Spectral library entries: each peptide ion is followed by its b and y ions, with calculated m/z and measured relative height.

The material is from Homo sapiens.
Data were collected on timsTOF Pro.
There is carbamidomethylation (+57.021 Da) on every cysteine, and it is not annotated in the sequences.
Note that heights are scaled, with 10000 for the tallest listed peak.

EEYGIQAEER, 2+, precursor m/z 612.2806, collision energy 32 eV
304.162, 6807 y2+
433.204, 3662 y3+
479.177, 4788 b4+
504.241, 4365 y4+
632.300, 10000 y5+
745.384, 2817 y6+
802.405, 5166 y7+
965.469, 4929 y8+

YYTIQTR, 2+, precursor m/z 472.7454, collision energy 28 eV
276.167, 10000 y2+
404.225, 7129 y3+
428.182, 9575 b3+
517.309, 9893 y4+
669.324, 9253 b5+

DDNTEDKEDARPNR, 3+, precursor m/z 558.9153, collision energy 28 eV
289.162, 6553 y2+
307.180, 8760 y5++
345.104, 7588 b3+
364.694, 6689 y6++
386.215, 6206 y3+
446.152, 5449 b4+
493.262, 7656 y8++
542.316, 5933 y4+
550.776, 7378 y9++
613.353, 6968 y5+
615.297, 10000 y10++
665.821, 5723 y11++
722.842, 6138 y12++
1062.386, 2690 b9+

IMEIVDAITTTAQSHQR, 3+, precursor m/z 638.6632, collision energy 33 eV
303.178, 6323 y2+
374.174, 5283 b3+
515.257, 10000 y9++
527.268, 6064 y4+
571.799, 4871 y10++
607.318, 6582 y11++
655.327, 3887 y5+
664.831, 5132 y12++
701.354, 4041 b6+
714.365, 3938 y13++
726.364, 3938 y6+
770.908, 6113 y14++
772.391, 4248 b7+
827.412, 3730 y7+
835.429, 2280 y15++
900.949, 4094 y16++
928.460, 4041 y8+
1029.507, 3782 y9+
1142.591, 3574 y10+
1213.628, 3162 y11+
1328.655, 2695 y12+
1427.724, 570 y13+

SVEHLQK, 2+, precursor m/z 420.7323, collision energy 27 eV
275.171, 9009 y2+
388.255, 7920 y3+
525.314, 6138 y4+
566.293, 10000 b5+
654.357, 4951 y5+